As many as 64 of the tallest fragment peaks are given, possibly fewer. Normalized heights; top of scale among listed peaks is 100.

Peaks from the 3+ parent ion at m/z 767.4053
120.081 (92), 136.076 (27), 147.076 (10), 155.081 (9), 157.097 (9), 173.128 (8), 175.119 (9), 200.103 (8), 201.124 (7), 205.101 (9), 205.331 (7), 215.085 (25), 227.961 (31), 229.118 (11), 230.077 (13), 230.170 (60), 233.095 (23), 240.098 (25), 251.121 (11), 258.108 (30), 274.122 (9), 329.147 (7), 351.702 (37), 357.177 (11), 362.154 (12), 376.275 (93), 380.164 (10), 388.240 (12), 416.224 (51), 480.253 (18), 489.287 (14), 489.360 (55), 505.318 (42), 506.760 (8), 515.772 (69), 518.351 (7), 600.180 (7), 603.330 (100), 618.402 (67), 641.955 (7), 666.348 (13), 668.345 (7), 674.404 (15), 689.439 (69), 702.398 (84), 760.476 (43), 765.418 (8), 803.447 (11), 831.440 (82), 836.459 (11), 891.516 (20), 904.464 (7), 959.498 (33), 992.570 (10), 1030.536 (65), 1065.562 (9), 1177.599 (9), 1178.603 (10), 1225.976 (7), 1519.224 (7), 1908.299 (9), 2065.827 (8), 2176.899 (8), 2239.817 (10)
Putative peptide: (tmt)-SATNVEQAFMTMAAEIK(tmt)
Estimated probability: 99%
Other candidates: -
Modifications: a TMT 6/10/11-plex tag on the N-terminus and a TMT 6/10/11-plex tag on K17; Error: -0.7 ppm; Share of listed intensity explained: 70%; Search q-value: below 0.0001; From protein: FI01544p (Rab1, O18332); Position in protein: 157-173; Precursor neutral mass: 2299.194 Da
Peaks accounted for:
120.081 92 immonium F
136.076 27 unassigned
147.076 10 unassigned
155.081 9 unassigned
157.097 9 unassigned
173.128 8 unassigned
175.119 9 unassigned
200.103 8 int QA
201.124 7 int VE-CO
205.101 9 int MT-CO
205.331 7 unassigned
215.085 25 int MT-H2O
227.961 31 unassigned
229.118 11 int VE
230.077 13 unassigned
230.170 60 intact tag
233.095 23 int MT
240.098 25 int EQ-H2O
251.121 11 unassigned
258.108 30 int EQ
274.122 9 int MAA
329.147 7 int EQA
351.702 37 unassigned
357.177 11 int VEQ
362.154 12 int FMT-H2O
376.275 93 y1
380.164 10 int FMT
388.240 12 b2
416.224 51 unassigned
480.253 18 unassigned
489.287 14 b3
489.360 55 y2
505.318 42 unassigned
506.760 8 unassigned
515.772 69 unassigned
518.351 7 unassigned
600.180 7 unassigned
603.330 100 b4
618.402 67 y3
641.955 7 unassigned
666.348 13 unassigned
668.345 7 unassigned
674.404 15 a5
689.439 69 y4
702.398 84 b5
760.476 43 y5
765.418 8 unassigned
803.447 11 a6
831.440 82 b6
836.459 11 unassigned
891.516 20 y6
904.464 7 unassigned
959.498 33 b7
992.570 10 y7
1030.536 65 b8
1065.562 9 unassigned
1177.599 9 b9
1178.603 10 b9 isotope
1225.976 7 unassigned
1519.224 7 unassigned
1908.299 9 unassigned
2065.827 8 unassigned
2176.899 8 unassigned
2239.817 10 unassigned

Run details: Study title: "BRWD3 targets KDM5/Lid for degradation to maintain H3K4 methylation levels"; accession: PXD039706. Taxonomy: Drosophila melanogaster. Sample conditions: material: embryos; time: 18-24 h after egg laying; extract: anti-HA immunoprecipitation; mixed conditions: BRWD3-HA IP and Oregon-R control IP, 3 replicates each. Cleaved with trypsin. Instrument: Orbitrap Fusion; fragmentation: HCD.